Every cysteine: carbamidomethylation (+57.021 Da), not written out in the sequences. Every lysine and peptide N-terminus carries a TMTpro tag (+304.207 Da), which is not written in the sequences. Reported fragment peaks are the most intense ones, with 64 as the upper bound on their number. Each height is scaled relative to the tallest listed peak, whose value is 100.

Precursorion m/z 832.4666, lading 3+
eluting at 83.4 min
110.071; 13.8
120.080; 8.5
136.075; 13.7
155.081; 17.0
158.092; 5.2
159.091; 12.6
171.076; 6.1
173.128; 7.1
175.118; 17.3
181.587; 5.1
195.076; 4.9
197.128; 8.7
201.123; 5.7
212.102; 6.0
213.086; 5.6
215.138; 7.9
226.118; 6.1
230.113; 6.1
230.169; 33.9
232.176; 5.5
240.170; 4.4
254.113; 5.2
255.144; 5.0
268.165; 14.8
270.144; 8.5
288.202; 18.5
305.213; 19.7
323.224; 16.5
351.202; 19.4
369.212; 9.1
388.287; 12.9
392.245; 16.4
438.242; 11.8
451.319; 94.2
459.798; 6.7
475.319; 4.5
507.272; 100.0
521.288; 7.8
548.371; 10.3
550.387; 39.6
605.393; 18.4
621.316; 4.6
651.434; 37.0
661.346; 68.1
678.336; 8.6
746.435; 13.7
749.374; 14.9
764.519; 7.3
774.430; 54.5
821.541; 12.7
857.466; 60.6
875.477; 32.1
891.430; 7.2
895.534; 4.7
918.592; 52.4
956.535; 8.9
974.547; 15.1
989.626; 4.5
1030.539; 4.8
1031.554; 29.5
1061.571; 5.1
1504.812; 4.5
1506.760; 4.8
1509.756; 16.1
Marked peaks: y1 +K = 451.319 | y2 +V = 550.387 | y3 +T = 651.434 | y4 +L = 764.519 | y5 +G = 821.541 | y6 +P = 918.592 | y6^2+ = 459.798 | y7 +A = 989.626 | b1 +S = 392.245 | b2 +D = 507.272 | b4 +PG = 661.346 | b5 +I = 774.430 | b6 +T = 875.477 | b7 +V = 974.547 | b8 +S = 1061.571 | b12 = 1506.760 | y12-NH3 = 1504.812 | b6-H2O = 857.466 | b7-H2O = 956.535 | a5 = 746.435 | int PG = 155.081 | int TV-CO = 173.128 | int IT-H2O = 197.128 | int TV = 201.123 | int TQ-H2O = 212.102 | int DP = 213.086 | int IT = 215.138 | int APG = 226.118 | int TQ = 230.113 | int PGI = 268.165 | int PGIT = 369.212 | whole tag = 305.213
Matches:
  SDPGITVSTQTDAPGLTVK | 99%
Molecular formula: C96[13C]14H185N23[15N]4O37 | Calculated mass: 2494.3776 Da | Explained intensity: 68% | Cleavages seen: 14 of 18 | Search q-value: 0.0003 | From protein: MORC family CW-type zinc finger protein 3 (Morc3, F7BJB9) | Location: 639-657 | Neutral mass: 2494.378 Da

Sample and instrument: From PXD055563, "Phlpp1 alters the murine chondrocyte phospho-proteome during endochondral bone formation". This sample is of Mus musculus origin. Sample conditions: material: chondrocytes; extract: total protein (unenriched); fraction: 01. The digest was prepared with trypsin. The spectra were recorded on Orbitrap Fusion Lumos.